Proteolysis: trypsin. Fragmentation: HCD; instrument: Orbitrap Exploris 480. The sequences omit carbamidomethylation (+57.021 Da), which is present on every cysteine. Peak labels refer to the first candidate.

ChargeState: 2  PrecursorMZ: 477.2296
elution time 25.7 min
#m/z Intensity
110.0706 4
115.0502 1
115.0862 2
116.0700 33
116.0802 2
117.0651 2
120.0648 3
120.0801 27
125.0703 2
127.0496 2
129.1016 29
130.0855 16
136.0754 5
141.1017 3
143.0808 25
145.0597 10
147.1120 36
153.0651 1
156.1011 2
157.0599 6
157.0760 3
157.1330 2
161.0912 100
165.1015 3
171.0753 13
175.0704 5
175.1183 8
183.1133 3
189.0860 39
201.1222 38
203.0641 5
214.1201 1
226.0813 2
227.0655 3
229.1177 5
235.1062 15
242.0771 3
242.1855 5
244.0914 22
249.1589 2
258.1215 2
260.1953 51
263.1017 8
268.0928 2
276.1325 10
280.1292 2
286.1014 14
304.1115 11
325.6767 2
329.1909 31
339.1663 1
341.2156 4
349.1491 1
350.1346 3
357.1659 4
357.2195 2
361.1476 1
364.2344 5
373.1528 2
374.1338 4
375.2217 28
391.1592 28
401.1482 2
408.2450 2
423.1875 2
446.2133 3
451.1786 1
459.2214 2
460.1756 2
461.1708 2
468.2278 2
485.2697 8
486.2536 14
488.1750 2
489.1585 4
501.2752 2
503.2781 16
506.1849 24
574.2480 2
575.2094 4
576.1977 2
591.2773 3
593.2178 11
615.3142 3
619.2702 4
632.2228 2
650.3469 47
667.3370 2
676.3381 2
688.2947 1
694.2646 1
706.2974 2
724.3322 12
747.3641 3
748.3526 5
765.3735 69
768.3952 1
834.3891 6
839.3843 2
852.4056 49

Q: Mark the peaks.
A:
mz,ion
147.1120,y1 +K
260.1953,y2 +L
375.2217,y3 +D
503.2781,y4 +Q
650.3469,y5 +F
325.6767,y5²⁺
765.3735,y6 +D
852.4056,y7 +S
189.0860,b2 +TS
304.1115,b3 +D
451.1786,b4 +F
694.2646,b6 +QD
129.1016,y1-H2O
130.0855,y1-NH3
242.1855,y2-H2O
485.2697,y4-H2O
486.2536,y4-NH3
747.3641,y6-H2O
748.3526,y6-NH3
834.3891,y7-H2O
171.0753,b2-H2O
286.1014,b3-H2O
161.0912,a2
423.1875,a4
468.2278,precursor-H2O²⁺
175.0704,internal SD-CO
201.1222,internal DL-CO
203.0641,internal SD
229.1177,internal DL
235.1062,internal DF-CO
244.0914,internal QD
263.1017,internal DF
276.1325,internal FQ
350.1346,internal SDF
391.1592,internal DFQ
506.1849,internal DFQD
120.0801,F immonium

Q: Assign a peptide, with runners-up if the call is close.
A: TSDFQDLK (0.99)